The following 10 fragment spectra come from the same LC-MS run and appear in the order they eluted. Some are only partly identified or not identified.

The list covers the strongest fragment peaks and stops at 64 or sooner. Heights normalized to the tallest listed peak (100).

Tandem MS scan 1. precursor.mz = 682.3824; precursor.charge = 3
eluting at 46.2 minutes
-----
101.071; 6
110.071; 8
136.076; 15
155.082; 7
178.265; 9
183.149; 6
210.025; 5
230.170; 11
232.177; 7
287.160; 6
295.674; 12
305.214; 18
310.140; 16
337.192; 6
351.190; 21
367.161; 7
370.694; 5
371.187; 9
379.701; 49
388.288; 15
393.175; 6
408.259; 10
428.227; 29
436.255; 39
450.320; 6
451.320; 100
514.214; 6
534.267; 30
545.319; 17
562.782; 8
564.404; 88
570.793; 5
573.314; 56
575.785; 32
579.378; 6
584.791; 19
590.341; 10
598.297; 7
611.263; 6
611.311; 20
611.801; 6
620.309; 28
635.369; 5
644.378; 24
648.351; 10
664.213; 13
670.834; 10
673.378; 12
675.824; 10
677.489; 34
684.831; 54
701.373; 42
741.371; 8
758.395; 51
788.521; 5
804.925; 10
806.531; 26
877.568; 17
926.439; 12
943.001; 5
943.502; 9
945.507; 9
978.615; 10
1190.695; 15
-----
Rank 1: (+304.21)-MHQGPPDTAEIIK(+304.21)
P(correct): 0.99
Chemical formula: C78[13C]14H151N19[15N]4O26S
Cleavages seen: 11 of 12
Peak identities: imm Q 101.07, imm H 110.07, int(GP) 155.08, b2²⁺ 287.16, cleaved tag 305.21, int(PPD) 310.14, b3²⁺ 351.19, int(GPPD) 367.16, b4-H2O²⁺ 370.69, b4-NH3²⁺ 371.19, b4²⁺ 379.70, a1 408.26, b5²⁺ 428.23, b1 436.26, y1 451.32, int(PDTAE) 514.21, b7²⁺ 534.27, a2 545.32, y2 564.40, b2 573.31, b8-H2O²⁺ 575.79, b8²⁺ 584.79, int(PPDTAE) 611.26, b9-NH3²⁺ 611.80, b9²⁺ 620.31, y9-H2O²⁺ 635.37, y9²⁺ 644.38, a3 673.38, b10-H2O²⁺ 675.82, y3 677.49, b10²⁺ 684.83, b3 701.37, b11²⁺ 741.37, b4 758.40, y4-H2O 788.52, y4 806.53, y5 877.57, y6 978.62, y8 1190.70

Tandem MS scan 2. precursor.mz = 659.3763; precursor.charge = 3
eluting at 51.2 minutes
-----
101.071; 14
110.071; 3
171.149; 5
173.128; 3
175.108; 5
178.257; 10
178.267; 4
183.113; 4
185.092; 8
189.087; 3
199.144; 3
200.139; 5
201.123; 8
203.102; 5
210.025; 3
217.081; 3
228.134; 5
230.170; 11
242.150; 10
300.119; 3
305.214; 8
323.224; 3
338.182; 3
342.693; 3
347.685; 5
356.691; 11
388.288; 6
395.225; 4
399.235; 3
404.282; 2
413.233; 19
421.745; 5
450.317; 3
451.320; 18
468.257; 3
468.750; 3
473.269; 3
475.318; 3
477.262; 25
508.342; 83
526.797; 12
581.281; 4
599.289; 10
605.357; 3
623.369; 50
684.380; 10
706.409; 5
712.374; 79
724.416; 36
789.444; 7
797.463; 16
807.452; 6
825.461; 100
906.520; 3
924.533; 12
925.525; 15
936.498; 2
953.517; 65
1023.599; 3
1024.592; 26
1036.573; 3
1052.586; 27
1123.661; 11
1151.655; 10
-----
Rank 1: RPNSGSLIQVVTTDGK(+304.21)
P(correct): 0.99
Chemical formula: C78[13C]7H147N23[15N]2O28
Cleavages seen: 10 of 15
Species: Mus musculus
Peak identities: imm Q 101.07, int(VV-CO) 171.15, int(SL-CO) 173.13, int(TT-CO) 175.11, int(SL-H2O) 183.11, int(TT-H2O) 185.09, int(TD-CO) 189.09, int(VV) 199.14, int(QV-CO) 200.14, int(SL) 201.12, int(TT) 203.10, int(TD) 217.08, int(QV) 228.13, int(IQ) 242.15, cleaved tag 305.21, b7-H2O²⁺ 347.69, b7²⁺ 356.69, b8²⁺ 413.23, y1 451.32, b9-H2O²⁺ 468.26, b9-NH3²⁺ 468.75, b9²⁺ 477.26, y2 508.34, b10²⁺ 526.80, b6-H2O 581.28, b6 599.29, y3-H2O 605.36, y3 623.37, a7 684.38, y4-H2O 706.41, b7 712.37, y4 724.42, a8 797.46, b8-H2O 807.45, b8 825.46, y6-H2O 906.52, y6 924.53, a9 925.53, b9-NH3 936.50, b9 953.52, y7 1023.60, a10 1024.59, b10 1052.59, a11 1123.66, b11 1151.66

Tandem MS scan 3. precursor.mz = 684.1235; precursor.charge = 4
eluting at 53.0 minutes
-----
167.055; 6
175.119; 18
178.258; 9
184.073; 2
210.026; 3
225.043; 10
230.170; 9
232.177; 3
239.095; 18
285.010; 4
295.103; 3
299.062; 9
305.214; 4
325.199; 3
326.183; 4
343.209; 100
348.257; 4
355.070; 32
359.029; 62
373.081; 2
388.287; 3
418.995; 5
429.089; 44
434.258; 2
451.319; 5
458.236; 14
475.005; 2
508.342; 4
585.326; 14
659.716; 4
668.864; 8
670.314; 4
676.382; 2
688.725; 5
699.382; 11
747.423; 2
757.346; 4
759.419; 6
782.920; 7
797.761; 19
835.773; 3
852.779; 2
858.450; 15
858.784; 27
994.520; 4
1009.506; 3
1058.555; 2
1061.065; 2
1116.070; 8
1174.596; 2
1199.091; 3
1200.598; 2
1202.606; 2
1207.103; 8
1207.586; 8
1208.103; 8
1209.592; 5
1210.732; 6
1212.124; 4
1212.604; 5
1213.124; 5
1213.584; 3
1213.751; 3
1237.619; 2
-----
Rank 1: (+304.21)-N(-17.03)GK(+304.21)YDLDFK(+304.21)SPDDPAR
P(correct): 0.35
Peak identities: y1 175.12, cleaved tag 305.21, y3-H2O 325.20, y3-NH3 326.18, y3 343.21, y4 458.24, b5²⁺ 585.33, b9³⁺ 659.72, y9²⁺ 668.86, y6 670.31, b10³⁺ 688.73, b7²⁺ 699.38, y7 757.35, b12³⁺ 759.42, y11²⁺ 782.92, b13³⁺ 797.76

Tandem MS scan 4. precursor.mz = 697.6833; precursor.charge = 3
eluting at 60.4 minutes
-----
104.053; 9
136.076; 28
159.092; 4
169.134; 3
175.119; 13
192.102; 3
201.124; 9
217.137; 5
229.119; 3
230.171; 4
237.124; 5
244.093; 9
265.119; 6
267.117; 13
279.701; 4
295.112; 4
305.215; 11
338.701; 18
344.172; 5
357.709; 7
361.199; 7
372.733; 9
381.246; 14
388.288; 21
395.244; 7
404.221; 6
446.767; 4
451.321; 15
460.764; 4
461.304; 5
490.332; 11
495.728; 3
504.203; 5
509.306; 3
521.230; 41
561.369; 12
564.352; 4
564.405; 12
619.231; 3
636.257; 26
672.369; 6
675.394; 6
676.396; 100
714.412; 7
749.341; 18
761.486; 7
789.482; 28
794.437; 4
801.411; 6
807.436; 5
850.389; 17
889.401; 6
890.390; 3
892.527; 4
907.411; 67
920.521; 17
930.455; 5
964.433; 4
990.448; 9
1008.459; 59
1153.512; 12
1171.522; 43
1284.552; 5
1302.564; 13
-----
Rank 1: K(+304.21)GADIMYTGTLDC(+57.02)WR
P(correct): 0.80
Other contenders: (+304.21)-KGADIMYTGTLDC(+57.02)WR 0.20
Positional isomers that this scan does not fully resolve.
Species: Mus musculus
Peak identities for the leading candidate: imm M 104.05, imm Y 136.08, imm W 159.09, y1 175.12, int(DI-CO) 201.12, int(DI) 229.12, int(YT-CO) 237.12, int(GAD) 244.09, int(YT) 265.12, int(MY-CO) 267.12, int(MY) 295.11, cleaved tag 305.22, b4²⁺ 338.70, y2-NH3 344.17, y2 361.20, b5²⁺ 395.24, b6²⁺ 460.76, b2 490.33, y8-H2O²⁺ 495.73, y3-NH3 504.20, y3 521.23, b3 561.37, y4-NH3 619.23, y4 636.26, b4 676.40, y5 749.34, a5 761.49, b5 789.48, y6 850.39, y7-H2O 889.40, y7-NH3 890.39, a6 892.53, y7 907.41, b6 920.52, y8-H2O 990.45, y8 1008.46, y9-H2O 1153.51, y9 1171.52, y10-H2O 1284.55, y10 1302.56

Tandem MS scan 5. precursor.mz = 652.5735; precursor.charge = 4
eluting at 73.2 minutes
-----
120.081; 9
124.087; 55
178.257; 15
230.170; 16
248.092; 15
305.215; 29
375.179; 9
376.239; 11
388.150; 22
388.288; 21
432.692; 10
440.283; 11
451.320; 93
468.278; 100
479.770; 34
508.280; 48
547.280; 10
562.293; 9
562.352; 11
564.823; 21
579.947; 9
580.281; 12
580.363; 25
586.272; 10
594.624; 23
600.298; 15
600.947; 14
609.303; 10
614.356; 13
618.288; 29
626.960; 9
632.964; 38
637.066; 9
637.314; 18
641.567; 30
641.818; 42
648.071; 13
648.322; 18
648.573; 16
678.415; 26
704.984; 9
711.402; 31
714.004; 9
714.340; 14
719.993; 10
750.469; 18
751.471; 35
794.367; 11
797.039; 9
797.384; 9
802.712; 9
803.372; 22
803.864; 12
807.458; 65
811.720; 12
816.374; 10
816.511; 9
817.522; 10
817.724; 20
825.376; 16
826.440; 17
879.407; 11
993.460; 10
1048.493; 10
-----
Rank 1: (+304.21)-YPIEHGIITNWDDMEK(+304.21) with a calcium ion in place of two protons (+37.947 Da); the site is not settled
P(correct): 0.90
Peak identities: cleaved tag 305.22, y4²⁺ 432.69, a1 440.28, y1 451.32, b1 468.28, y2-H2O 562.35, y2 580.36, y12³⁺ 600.95, b8²⁺ 614.36, precursor-H2O⁴⁺ 648.07, precursor-NH3⁴⁺ 648.32, precursor-NH3⁴⁺ isotope 648.57, b3 678.42, y3 711.40, y15³⁺ 714.00, y15³⁺ isotope 714.34, b4 807.46

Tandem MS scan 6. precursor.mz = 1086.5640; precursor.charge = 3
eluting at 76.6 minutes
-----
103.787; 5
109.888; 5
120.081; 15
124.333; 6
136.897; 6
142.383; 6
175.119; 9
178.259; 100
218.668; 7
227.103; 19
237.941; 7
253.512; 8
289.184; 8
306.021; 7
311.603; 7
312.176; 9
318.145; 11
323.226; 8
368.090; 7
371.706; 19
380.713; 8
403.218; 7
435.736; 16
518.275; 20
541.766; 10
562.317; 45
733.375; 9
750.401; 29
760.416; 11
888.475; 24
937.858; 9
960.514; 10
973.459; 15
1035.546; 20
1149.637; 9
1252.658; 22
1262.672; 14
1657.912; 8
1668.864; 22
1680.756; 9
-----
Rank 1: (+304.21)-QQ(+0.98)PTQFINPETPGYVGFANLPNQVHR
P(correct): 0.55
Other contenders: (+304.21)-Q(+0.98)QPTQFINPETPGYVGFANLPNQVHR 0.30
Positional isomers that this scan does not fully resolve.
Species: Mus musculus
Peak identities for the leading candidate: imm F 120.08, y1 175.12, int(Q(+0.98)P) 227.10, y2 312.18, int(PGY) 318.15, b2 562.32, y6-NH3 733.38, y6 750.40, b4 760.42, b5 888.48, b6 1035.55, y11 1252.66, b8 1262.67, y15 1668.86

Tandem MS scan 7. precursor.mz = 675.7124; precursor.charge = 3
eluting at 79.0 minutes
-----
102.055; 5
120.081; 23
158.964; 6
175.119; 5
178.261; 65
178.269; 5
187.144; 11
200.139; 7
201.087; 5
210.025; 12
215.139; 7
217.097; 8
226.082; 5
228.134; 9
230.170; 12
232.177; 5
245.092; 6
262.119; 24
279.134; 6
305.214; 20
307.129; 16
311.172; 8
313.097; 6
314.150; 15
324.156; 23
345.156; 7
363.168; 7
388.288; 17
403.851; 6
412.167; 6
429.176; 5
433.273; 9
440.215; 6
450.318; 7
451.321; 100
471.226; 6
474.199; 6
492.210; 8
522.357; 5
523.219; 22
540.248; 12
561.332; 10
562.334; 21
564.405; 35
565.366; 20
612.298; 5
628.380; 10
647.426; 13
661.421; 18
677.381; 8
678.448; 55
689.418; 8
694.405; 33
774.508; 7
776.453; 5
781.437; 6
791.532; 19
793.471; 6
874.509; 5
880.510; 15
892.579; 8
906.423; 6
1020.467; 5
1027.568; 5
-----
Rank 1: FNTEITAENLTINLK(+304.21)
P(correct): 0.99
Chemical formula: C84[13C]7H150N20[15N]2O29
Cleavages seen: 10 of 14
Species: Mus musculus
Peak identities: imm E 102.06, imm F 120.08, b2-NH3 245.09, b2 262.12, cleaved tag 305.21, b3-H2O 345.16, b3 363.17, y1 451.32, b4-H2O 474.20, b4 492.21, y2 564.41, y3-NH3 661.42, y3 678.45, y4-NH3 774.51, y4 791.53, y5 892.58, b8 906.42, b9 1020.47

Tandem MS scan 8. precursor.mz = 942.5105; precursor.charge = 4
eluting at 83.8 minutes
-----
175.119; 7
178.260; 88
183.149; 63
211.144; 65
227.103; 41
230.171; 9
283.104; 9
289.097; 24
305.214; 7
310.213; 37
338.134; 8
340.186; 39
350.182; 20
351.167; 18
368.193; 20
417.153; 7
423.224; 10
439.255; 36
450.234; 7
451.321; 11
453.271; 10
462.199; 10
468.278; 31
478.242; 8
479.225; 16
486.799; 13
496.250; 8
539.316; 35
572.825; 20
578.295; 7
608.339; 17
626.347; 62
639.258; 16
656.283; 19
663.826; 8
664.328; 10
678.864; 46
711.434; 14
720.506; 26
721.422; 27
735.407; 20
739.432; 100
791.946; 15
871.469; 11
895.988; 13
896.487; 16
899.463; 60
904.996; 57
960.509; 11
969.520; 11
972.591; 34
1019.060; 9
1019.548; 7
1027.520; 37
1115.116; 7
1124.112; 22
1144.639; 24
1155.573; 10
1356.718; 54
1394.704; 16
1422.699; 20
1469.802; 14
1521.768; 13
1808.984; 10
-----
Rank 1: no reliable match

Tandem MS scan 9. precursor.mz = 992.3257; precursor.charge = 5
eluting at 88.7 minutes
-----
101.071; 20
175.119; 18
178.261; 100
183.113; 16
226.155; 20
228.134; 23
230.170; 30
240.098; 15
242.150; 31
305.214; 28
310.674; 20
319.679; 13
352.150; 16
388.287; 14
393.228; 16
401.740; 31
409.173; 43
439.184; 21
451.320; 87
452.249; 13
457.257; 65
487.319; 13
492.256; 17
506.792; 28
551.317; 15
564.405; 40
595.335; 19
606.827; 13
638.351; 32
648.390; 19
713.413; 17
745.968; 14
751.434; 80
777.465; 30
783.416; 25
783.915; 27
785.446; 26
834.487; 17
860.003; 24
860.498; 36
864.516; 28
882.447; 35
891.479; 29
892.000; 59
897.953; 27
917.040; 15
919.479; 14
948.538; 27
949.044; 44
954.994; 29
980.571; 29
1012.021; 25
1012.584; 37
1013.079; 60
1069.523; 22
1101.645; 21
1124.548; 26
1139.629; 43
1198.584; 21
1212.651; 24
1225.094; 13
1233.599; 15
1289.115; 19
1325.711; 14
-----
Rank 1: (+304.21)-M(+15.99)VSLLQEK(+304.21)NDLQLQVQAEQDN(+0.98)LNDAEERC(+57.02)DQLIK(+304.21)
P(correct): 0.55
Other contenders: (+304.21)-M(+15.99)VSLLQEK(+304.21)NDLQLQVQAEQDNLNDAEERC(+57.02)DQLIK(+304.21) selected as M+1 0.15; (+304.21)-M(+15.99)VSLLQEK(+304.21)NDLQLQVQAEQDNLN(+0.98)DAEERC(+57.02)DQLIK(+304.21) 0.15
Peak identities for the leading candidate: imm Q 101.07, cleaved tag 305.21, y1 451.32, b1 452.25, b2-CH4SO 487.32, b2 551.32, y2 564.41, b3 638.35, b4 751.43, b8²⁺ 777.47, y10²⁺ 783.42, y10²⁺ isotope 783.92, b9²⁺ 834.49, b5 864.52, b10²⁺ 892.00, y12²⁺ 897.95, b11²⁺ 948.54, b11²⁺ isotope 949.04, y15²⁺ 1069.52, y16-H2O²⁺ 1124.55, y18²⁺ 1233.60, y19-NH3²⁺ 1289.12

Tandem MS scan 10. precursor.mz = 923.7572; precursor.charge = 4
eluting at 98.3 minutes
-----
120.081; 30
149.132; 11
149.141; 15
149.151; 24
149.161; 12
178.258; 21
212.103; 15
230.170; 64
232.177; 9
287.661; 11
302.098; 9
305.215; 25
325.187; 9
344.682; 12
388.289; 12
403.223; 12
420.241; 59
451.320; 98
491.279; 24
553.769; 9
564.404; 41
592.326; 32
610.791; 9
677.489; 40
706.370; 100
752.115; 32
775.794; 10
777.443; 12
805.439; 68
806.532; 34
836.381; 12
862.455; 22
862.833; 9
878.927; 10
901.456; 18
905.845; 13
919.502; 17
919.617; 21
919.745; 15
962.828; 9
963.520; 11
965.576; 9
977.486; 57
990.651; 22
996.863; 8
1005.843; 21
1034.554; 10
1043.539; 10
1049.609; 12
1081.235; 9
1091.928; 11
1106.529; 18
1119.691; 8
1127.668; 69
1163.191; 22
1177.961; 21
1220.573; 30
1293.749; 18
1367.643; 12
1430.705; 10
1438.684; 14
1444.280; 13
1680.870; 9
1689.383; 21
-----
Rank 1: (+304.21)-DATNVGDEGGFAPNILENK(+304.21)EALELLK(+304.21) with a sodium ion in place of a proton (+21.982 Da); the site is not settled
P(correct): 0.90
Species: Mus musculus
Peak identities: imm F 120.08, int(PN) 212.10, int(GDE) 302.10, cleaved tag 305.22, int(PNI) 325.19, b1 420.24, y1 451.32, b2 491.28, y2 564.40, b3 592.33, y3 677.49, b4 706.37, y14³⁺ 752.12, y15³⁺ 775.79, a5 777.44, b5 805.44, y4 806.53, b6 862.46, y18³⁺ 862.83, y19³⁺ 905.85, precursor-NH3⁴⁺ 919.50, y5 919.62, precursor-NH3⁴⁺ isotope 919.75, y11²⁺ 965.58, b7 977.49, y6 990.65, b8 1106.53, y7 1119.69, y14²⁺ 1127.67, y15²⁺ 1163.19, b10 1220.57, y18²⁺ 1293.75, b11 1367.64, b12 1438.68, y21²⁺ 1444.28

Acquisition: The sample was taken from Mus musculus. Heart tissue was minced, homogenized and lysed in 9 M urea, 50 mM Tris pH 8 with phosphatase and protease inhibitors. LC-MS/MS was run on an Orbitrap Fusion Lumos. Recorded for this sample: material: heart. Digestion protease: trypsin. Mass spectrometer Orbitrap Fusion Lumos, fragmentation HCD.